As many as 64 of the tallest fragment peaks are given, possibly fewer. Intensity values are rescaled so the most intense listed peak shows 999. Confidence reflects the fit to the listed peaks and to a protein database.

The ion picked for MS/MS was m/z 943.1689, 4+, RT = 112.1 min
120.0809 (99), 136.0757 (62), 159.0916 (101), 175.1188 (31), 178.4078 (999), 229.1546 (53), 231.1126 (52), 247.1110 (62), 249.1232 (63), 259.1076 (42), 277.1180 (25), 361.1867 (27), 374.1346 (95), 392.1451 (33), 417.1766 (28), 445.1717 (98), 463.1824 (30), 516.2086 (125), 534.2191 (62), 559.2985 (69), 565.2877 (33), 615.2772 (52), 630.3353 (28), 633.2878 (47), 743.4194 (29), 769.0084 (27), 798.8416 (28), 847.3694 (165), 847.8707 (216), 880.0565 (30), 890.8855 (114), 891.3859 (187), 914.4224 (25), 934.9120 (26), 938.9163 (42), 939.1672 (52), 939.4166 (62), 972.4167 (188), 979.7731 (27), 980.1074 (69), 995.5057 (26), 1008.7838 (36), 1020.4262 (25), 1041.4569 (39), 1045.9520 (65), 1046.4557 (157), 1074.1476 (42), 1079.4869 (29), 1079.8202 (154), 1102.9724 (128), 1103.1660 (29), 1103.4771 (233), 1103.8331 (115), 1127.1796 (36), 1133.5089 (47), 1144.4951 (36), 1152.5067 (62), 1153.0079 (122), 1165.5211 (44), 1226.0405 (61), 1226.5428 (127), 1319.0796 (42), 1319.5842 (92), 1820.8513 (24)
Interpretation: EFDAAVNSGELWFVNFYSPGC[Carbamidomethyl]SHC[Carbamidomethyl]HDLAPTWR (confidence 0.99)
Modifications: carbamidomethylation on C21 and carbamidomethylation on C24
Molecular formula: C170H233N45O50S2
Matched intensity: 64%
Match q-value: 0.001
Protein: DnaJ homolog subfamily C member 10 (DNAJC10, Q8IXB1)
Protein's organism: Homo sapiens
Residues the ladder does not order: E1-F2, N7-G9, G20-C24, H25-D26, T30-W31
Fragment matches: 1103.4771: b29+++, 847.8707: y14++ 13C, 972.4167: y16++, 891.3859: b9, 847.3694: y14++, 1046.4557: y26+++, 1102.9724: y18++, 1226.5428: y20++ 13C, 516.2086: b5-H2O, 1153.0079: y19++ 13C, 890.8855: y15++, 159.0916: immonium W, 120.0809: immonium F, 445.1717: b4-H2O, 374.1346: b3-H2O, 1319.5842: b12, 559.2985: y4, 1045.9520: y17++, 249.1232: a2, 534.2191: b5, 939.4166: precursor-NH3++++ 13C2, 136.0757: immonium Y, 1152.5067: y19++, 1226.0405: y20++, 939.1672: precursor-NH3++++ 13C, 615.2772: b6-H2O, 1133.5089: b11, 633.2878: b6, 938.9163: precursor-NH3++++, 1319.0796: y21++, 259.1076: b2-H2O, 392.1451: b3, 175.1188: y1, 463.1824: b4, 743.4194: y6, 1103.1660: y28+++, 1079.4869: y27+++, 630.3353: y5, 798.8416: y13++, 361.1867: internal-FVN, 995.5057: y8, 277.1180: b2, 1020.4262: b10

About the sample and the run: The sample analysed here came from Homo sapiens. Sample details: strain: U2OS; material: cells; genotype: DMXL1-mNeonGreen tagged; extract: anti-mNeonGreen immunoprecipitate, DSSO cross-linked peptides. The peptides result from digestion with trypsin. MS/MS on Orbitrap Fusion Lumos, fragmentation by HCD.